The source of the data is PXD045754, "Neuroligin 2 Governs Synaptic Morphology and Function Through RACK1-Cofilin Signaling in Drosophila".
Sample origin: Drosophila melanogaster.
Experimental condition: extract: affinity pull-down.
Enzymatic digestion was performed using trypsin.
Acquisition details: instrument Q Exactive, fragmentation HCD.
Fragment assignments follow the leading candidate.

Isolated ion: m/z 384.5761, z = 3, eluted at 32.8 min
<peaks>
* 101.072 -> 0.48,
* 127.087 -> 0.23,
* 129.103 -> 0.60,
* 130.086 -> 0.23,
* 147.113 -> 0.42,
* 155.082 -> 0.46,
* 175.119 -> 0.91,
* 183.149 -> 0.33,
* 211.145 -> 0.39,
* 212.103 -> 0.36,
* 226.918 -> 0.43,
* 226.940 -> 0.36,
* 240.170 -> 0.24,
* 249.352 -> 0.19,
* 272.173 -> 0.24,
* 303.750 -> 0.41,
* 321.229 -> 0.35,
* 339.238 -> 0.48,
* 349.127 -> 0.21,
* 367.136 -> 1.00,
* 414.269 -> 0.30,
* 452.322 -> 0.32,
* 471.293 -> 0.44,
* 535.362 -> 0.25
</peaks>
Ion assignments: y1 +K (147.113); y4 +PGL (414.269); y5 +G (471.293); b3 +KPI (339.238); b4 +L (452.322); y1-H2O (129.103); y1-NH3 (130.086); b3-H2O (321.229); b5-H2O (535.362); int(GPG) (212.103); immonium Q (101.072)
Putative peptide: KPILTQGPGLK
Conf.: very strong
Next best: none
Modified residues: none
Molecular formula: C53H94N14O14
Calculated mass: 1150.7074 Da
Cleavages seen: 5 of 10
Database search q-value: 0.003
Precursor neutral mass: 1150.706 Da